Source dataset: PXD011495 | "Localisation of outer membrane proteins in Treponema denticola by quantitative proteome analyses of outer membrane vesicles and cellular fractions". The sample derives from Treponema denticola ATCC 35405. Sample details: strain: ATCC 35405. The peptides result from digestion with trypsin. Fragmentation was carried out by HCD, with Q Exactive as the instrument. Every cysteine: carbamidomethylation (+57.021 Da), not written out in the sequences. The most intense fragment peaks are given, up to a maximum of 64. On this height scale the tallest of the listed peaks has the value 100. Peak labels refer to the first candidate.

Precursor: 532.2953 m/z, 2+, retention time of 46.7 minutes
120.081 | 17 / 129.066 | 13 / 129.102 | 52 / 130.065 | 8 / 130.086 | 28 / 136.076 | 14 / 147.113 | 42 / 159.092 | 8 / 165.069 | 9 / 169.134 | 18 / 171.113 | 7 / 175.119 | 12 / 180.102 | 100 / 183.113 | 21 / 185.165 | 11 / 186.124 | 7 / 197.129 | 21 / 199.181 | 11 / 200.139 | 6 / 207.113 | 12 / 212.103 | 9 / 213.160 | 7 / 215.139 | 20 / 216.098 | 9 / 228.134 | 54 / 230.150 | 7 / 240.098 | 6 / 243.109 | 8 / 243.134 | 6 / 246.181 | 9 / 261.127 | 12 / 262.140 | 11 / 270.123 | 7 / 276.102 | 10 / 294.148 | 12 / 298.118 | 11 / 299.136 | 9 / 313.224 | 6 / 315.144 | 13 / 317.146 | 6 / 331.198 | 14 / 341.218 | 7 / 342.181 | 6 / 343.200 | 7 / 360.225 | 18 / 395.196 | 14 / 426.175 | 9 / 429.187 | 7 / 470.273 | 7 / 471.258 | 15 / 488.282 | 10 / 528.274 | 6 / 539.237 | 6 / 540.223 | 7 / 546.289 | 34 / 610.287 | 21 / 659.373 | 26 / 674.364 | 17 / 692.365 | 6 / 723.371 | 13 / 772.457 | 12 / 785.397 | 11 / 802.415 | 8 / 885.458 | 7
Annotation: 129.066 b(2); 129.102 y(1)-H2O; 130.086 y(1)-NH3; 147.113 y(1); 200.139 a(3); 228.134 b(3); 230.150 y(2)-CH4SO; 294.148 y(2); 299.136 internal SQT-H2O; 313.224 a(4); 317.146 internal SQT; 331.198 y(3)-CH4SO; 341.218 b(4); 395.196 y(3); 546.289 y(5)-CH4SO; 610.287 y(5); 659.373 y(6)-CH4SO; 723.371 y(6); 772.457 y(7)-CH4SO
Candidate peptides:
* GAVLISQTM[Oxidation]K	99%
Mods: oxidation on M9
Chemical formula: C45H82N12O15S
Calculated mass: 1062.5743 Da
Mass error: +1.6 ppm
Bond coverage: 7 of 9
From protein: Large ribosomal subunit protein uL22 (rplV, Q73PM7)
Species: Treponema denticola
Precursor neutral mass: 1062.576 Da